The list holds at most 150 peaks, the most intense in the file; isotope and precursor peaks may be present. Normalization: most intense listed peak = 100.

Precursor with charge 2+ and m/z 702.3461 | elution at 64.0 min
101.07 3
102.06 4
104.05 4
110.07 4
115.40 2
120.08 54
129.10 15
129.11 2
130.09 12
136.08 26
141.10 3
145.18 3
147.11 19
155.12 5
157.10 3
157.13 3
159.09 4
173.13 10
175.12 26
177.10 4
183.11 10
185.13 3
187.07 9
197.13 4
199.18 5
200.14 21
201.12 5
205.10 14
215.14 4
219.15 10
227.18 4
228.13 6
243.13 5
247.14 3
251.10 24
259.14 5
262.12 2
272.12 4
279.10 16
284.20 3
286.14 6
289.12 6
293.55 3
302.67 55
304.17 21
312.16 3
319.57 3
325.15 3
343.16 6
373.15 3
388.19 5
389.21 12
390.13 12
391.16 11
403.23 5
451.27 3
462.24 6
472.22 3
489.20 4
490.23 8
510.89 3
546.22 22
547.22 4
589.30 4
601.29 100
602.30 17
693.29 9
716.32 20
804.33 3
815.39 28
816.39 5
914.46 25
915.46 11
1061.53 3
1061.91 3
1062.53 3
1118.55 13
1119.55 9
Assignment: ADVGFVVDPDVDR
Conf.: 99%
Modified residues: none
Theoretical neutral mass: 1402.6729 Da
Share of listed intensity explained: 55%
Bond coverage: 9 of 12
Matched peaks:
* 175.12 = y1
* 389.21 = y3
* 601.29 = y5
* 716.32 = y6
* 815.39 = y7
* 914.46 = y8
* 1061.53 = y9
* 1118.55 = y10
* 187.07 = b2
* 286.14 = b3
* 343.16 = b4
* 490.23 = b5
* 589.30 = b6
* 325.15 = b4-H2O
* 472.22 = b5-H2O
* 462.24 = a5
* 129.10 = internal-VG-CO
* 157.10 = internal-VG
* 177.10 = internal-GF-CO
* 205.10 = internal-GF
* 219.15 = internal-FV-CO
* 247.14 = internal-FV
* 272.12 = internal-DVG
* 304.17 = internal-VGF
* 312.16 = internal-VDP
* 403.23 = internal-VGFV
* 120.08 = Imm-F
* 602.30 = y5 M+1
* 816.39 = y7 M+1
* 915.46 = y8 M+1
* 1062.53 = y9 M+1
* 1119.55 = y10 M+1

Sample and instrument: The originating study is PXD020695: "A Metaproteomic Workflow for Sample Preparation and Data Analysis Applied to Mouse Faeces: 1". Faecal microbial cells extracted in phosphate/Tween buffer, SDS lysis with bead beating, acetone/methanol precipitation, LysC/trypsin digestion, C18 StageTips; EASY-nLC 1200 with 20 cm C18 column, 113 min gradient, Q Exactive HF top-12 DDA with HCD. Sample conditions: organism: mouse gut metagenome; material: faeces. The digesting enzyme was trypsin. Mass spectrometer: Q Exactive HF. Fragmentation method: HCD.